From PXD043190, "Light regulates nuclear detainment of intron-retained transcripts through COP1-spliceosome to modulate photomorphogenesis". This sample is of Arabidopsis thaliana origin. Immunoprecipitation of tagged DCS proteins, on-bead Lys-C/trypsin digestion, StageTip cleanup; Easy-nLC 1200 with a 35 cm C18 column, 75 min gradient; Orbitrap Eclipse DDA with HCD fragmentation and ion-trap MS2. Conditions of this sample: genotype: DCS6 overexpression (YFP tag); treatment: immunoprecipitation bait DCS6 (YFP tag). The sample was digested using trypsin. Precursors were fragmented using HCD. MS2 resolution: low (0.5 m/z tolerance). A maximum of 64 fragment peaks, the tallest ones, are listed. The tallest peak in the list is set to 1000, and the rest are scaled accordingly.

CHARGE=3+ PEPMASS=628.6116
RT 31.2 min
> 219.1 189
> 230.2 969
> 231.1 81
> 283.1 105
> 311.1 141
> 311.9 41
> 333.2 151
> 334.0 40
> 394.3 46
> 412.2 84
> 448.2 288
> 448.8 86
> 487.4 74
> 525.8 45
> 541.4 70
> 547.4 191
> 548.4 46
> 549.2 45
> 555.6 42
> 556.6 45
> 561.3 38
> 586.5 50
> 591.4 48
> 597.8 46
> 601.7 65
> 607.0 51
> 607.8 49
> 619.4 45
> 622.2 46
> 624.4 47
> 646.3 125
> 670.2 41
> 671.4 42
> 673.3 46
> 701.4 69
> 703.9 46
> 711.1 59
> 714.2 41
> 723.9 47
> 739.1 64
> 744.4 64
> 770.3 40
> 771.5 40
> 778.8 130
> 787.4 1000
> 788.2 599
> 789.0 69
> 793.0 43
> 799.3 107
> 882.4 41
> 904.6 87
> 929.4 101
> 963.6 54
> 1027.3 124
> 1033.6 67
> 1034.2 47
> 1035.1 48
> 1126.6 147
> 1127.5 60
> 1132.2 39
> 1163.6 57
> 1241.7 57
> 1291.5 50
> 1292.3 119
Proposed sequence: YM[+15.9949]PGKEEEEEVVN[+0.9840]GEK
Reliability: 0.98
Precursor mass error: -0.7 ppm
Matched intensity: 35%
Bonds covered: 8 of 15
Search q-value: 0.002
From protein: Adenine nucleotide transporter BT1, chloroplastic/mitochondrial (BT1, Q9SUV1)
Position in protein: 76-91
Protein's organism: Arabidopsis thaliana
Measured neutral mass: 1882.813 Da
Order taken from the database: Y1-M2, G4-K5, E9-V11, G14-K16
Marked peaks:
333.2	y3 +GEK
448.2	y4 +N[+0.9840]
547.4	y5 +V
904.6	y8 +EEV
1033.6	y9 +E
1291.5	y11 +EE
739.1	y13^2 +GK
787.4	y14^2 +P
311.1	b2 +YM[+15.9949]
283.1	a2
646.3	y6 or y11^2
778.8	y14-H2O^2 or y14-NH3^2
548.4	y5 isotope